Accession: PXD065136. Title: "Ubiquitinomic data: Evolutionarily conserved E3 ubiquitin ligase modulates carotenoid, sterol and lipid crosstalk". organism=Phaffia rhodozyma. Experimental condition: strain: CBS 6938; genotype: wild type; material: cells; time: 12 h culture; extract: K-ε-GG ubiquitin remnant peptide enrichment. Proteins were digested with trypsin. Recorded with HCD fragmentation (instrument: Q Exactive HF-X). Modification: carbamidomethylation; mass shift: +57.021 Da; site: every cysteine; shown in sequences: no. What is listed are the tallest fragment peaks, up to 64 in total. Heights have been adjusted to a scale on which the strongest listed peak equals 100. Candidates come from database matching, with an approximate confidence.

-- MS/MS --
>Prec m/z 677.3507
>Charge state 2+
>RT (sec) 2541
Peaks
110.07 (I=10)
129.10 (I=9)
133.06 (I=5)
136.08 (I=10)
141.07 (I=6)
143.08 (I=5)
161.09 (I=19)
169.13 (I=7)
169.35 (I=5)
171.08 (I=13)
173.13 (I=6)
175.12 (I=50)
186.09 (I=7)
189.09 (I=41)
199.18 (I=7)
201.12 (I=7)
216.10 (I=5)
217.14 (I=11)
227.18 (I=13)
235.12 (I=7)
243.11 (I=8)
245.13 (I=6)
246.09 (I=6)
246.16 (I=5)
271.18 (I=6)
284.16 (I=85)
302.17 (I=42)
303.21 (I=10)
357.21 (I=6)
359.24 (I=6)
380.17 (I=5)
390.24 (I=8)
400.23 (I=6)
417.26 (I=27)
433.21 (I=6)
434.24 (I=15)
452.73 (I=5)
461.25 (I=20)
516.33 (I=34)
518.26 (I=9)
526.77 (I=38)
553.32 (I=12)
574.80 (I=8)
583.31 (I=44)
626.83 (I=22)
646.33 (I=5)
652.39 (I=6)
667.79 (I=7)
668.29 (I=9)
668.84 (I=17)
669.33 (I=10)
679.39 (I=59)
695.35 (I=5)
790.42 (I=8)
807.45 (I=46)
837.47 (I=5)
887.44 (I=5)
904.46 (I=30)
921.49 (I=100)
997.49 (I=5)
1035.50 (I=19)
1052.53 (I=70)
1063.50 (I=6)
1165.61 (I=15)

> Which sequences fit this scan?
TSLMNQYVNKR [very strong]

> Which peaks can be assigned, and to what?
* 921.49 = y7+
* 284.16 = b3-H2O+
* 1052.53 = y8+
* 679.39 = y5+
* 175.12 = y1+
* 807.45 = y6+
* 583.31 = y9++
* 302.17 = b3+
* 189.09 = b2+
* 526.77 = y8++
* 516.33 = y4+
* 904.46 = y7-NH3+
* 417.26 = y3+
* 626.83 = y10++
* 461.25 = y7++
* 161.09 = a2+
* 1035.50 = y8-NH3+
* 668.84 = parent-NH3++
* 1165.61 = y9+
* 171.08 = b2-H2O+
* 217.14 = internal LM-CO
* 136.08 = immonium Y
* 303.21 = y2+
* 518.26 = y8-NH3++
* 574.80 = y9-NH3++
* 790.42 = y6-NH3+
* 243.11 = internal NQ
* 201.12 = internal SL
* 400.23 = y3-NH3+
* 173.13 = internal SL-CO
* 245.13 = internal LM
* 246.09 = internal MN
* 433.21 = b4+
* 452.73 = y7-NH3++

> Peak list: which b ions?
b2, b3 and b4.

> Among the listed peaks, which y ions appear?
y1, y2, y3, y4, y5, y6, y7, y8, y9 and y10.

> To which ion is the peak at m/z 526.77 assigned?
The peak at m/z 526.77 is the ion y8++, which here means the last 8 residues (MNQYVNKR), charge 2+.

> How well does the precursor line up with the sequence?
Calculated m/z 677.3508 implies an error of -0.2 ppm.